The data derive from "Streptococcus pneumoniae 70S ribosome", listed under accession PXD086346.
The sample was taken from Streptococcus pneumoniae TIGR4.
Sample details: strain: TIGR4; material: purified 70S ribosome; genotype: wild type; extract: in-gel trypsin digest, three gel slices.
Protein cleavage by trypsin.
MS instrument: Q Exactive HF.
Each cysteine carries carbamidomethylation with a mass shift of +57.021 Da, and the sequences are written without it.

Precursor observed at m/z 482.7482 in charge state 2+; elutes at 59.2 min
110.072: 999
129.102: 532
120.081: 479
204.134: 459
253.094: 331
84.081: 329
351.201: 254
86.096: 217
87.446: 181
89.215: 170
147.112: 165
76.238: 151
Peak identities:
mz,ion
147.112,y1 +K
204.134,y2 +G
351.201,y3 +F
253.094,b2 +HD
129.102,y1-H2O
84.081,imm K-NH3
86.096,imm L/I
110.072,imm H
120.081,imm F
Best match: HDFTLFGK [confident]
Molecular formula: C46H65N11O12; Intensity explained: 88%; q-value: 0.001